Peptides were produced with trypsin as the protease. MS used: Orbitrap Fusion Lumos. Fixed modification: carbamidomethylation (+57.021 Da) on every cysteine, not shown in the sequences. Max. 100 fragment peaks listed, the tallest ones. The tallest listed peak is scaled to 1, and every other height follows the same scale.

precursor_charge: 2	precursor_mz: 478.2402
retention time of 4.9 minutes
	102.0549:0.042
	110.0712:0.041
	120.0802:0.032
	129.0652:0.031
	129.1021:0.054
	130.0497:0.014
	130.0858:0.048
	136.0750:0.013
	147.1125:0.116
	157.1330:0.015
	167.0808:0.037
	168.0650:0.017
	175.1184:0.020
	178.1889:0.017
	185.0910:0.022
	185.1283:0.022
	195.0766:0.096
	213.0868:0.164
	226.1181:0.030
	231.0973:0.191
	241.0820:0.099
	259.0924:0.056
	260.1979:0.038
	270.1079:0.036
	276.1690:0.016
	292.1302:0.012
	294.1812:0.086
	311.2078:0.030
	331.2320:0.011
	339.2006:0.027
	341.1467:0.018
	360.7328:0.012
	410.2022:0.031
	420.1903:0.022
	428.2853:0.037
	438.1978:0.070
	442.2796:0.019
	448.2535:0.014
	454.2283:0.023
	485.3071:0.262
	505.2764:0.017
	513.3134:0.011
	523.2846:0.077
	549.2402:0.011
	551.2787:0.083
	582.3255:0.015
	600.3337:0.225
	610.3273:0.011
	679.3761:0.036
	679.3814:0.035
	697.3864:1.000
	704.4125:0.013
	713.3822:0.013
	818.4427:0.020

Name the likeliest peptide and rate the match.
EEPDGPALK
How sure: 99%

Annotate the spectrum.
102.05	a1
129.10	y1-H2O
130.09	y1-NH3
147.11	y1
157.13	int AL-CO
185.09	int PD-CO
185.13	int AL
213.09	int PD
226.12	int GPA
231.10	a2
241.08	b2-H2O
259.09	b2
260.20	y2
270.11	int PDG
331.23	y3
339.20	int GPAL
341.15	int DGPA
428.29	y4
438.20	int PDGPA
485.31	y5
551.28	int PDGPAL
582.33	y6-H2O
600.33	y6
679.38	y7-H2O
697.39	y7

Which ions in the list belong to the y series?
y1, y2, y3, y4, y5, y6 and y7.